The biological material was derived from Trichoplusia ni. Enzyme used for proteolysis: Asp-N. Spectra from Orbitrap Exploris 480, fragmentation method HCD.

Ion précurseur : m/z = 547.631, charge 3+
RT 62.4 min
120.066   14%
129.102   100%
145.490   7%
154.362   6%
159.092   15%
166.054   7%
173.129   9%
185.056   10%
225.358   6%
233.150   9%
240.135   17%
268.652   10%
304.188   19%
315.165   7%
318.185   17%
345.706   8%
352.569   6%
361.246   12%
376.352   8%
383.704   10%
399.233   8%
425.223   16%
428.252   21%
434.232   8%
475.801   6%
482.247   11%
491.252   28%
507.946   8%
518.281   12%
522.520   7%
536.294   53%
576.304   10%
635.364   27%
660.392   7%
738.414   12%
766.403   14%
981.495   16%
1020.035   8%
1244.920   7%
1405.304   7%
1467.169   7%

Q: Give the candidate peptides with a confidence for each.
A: ELRHVMTNLGEKLT
Confidence in the match: 0.99
Close rivals: nothing close

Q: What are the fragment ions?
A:
120.066,y1
233.150,y2
268.652,b4(2+)
315.165,internal GEK
318.185,b5(2+)
361.246,y3
383.704,b6(2+)
399.233,b3
425.223,b7-H2O(2+)
428.252,internal LGEK
434.232,b7(2+)
482.247,b8-H2O(2+)
491.252,b8(2+)
518.281,b4-H2O
536.294,b4
576.304,b10(2+)
635.364,b5
660.392,y6
738.414,a6
766.403,b6
981.495,b8

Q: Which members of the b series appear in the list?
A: b3, b4, b5, b6, b7, b8 and b10.